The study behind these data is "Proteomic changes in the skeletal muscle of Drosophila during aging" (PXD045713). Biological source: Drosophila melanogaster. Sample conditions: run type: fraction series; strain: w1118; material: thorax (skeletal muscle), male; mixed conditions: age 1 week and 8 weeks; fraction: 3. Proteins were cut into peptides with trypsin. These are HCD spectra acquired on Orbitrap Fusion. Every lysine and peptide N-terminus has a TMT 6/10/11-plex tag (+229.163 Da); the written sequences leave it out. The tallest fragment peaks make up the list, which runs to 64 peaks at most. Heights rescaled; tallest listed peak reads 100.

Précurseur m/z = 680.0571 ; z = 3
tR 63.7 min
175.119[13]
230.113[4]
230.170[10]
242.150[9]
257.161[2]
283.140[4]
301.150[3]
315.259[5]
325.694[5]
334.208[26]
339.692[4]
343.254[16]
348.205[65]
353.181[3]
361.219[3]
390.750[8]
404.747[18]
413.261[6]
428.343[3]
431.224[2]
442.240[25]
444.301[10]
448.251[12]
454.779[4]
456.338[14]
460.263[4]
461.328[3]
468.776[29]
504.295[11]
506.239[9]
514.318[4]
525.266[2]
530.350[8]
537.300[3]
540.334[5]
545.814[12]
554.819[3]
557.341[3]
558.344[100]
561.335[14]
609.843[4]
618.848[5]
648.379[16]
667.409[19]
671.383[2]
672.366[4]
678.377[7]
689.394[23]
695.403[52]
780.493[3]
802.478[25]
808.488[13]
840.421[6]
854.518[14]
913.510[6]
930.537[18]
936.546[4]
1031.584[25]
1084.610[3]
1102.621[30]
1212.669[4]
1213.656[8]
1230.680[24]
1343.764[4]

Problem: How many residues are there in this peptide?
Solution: Number of residues: 16.

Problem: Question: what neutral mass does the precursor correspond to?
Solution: The neutral mass is 2037.149 Da, from (m/z − 1.00728) × 3.

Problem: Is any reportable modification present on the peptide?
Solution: No, none to report.

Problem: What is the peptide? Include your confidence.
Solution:
* LTNHLQATQLQISSVR | very high

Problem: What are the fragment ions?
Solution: 175.119: y1; 361.219: y3; 448.251: y4; 561.335: y5; 689.394: y6; 802.478: y7; 930.537: y8; 1031.584: y9; 1102.621: y10; 1230.680: y11; 1343.764: y12; 343.254: b1; 444.301: b2; 558.344: b3; 695.403: b4; 348.205: b4²⁺; 808.488: b5; 404.747: b5²⁺; 936.546: b6; 468.776: b6²⁺; 504.295: b7²⁺; 554.819: b8²⁺; 618.848: b9²⁺; 257.161: y2-NH3; 431.224: y4-NH3; 671.383: y6-H2O; 672.366: y6-NH3; 913.510: y8-NH3; 1084.610: y10-H2O; 1212.669: y11-H2O; 1213.656: y11-NH3; 540.334: b3-H2O; 678.377: b4-NH3; 339.692: b4-NH3²⁺; 460.263: b6-NH3²⁺; 545.814: b8-H2O²⁺; 609.843: b9-H2O²⁺; 315.259: a1; 530.350: a3; 667.409: a4; 780.493: a5; 230.113: TQ internal; 242.150: LQ internal; 283.140: QAT-H2O internal; 301.150: QAT internal; 230.170: whole tag

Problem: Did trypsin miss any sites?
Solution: There are none.